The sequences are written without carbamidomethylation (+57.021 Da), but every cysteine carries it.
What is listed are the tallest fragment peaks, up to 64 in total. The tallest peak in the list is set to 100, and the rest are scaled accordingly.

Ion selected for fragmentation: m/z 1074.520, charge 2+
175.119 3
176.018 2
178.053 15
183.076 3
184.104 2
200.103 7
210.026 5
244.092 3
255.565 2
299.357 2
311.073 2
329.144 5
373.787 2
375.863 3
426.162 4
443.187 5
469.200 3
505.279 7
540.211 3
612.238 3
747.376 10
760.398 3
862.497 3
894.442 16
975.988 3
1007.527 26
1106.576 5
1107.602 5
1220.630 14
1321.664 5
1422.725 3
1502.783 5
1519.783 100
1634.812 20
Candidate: AQENADPTTNVLFNQGATTR (confidence 99%)
Formula: C89H142N28O34
Calculated monoisotopic mass: 2147.0243 Da
Matched intensity: 81%
Observed mass: 2147.025 Da
Explained peaks: y14 = 1519.783 | y9 = 1007.527 | y15 = 1634.812 | y8 = 894.442 | y11 = 1220.630 | y7 = 747.376 | b2 = 200.103 | y5 = 505.279 | y14-NH3 = 1502.783 | b3 = 329.144 | y10 = 1106.576 | y12 = 1321.664 | b4 = 443.187 | b4-NH3 = 426.162 | y13 = 1422.725 | b2-NH3 = 183.076 | y1 = 175.119 | int EN = 244.092 | y14++ = 760.398

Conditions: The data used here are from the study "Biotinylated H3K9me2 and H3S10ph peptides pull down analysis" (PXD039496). The sample was obtained from Mus musculus. Experimental condition: strain: EGFP-SSC cell line; material: spermatogonial stem cell lysate; treatment: H3K9me2 peptide bait; time: 48 h differentiation co-culture; extract: biotin-streptavidin peptide pull-down, on-bead digest. Proteolysis: trypsin. The instrument in this experiment was Orbitrap Fusion Lumos. The peak lists were processed by MaxQuant, which moves fragments of known charge to their 1+ m/z.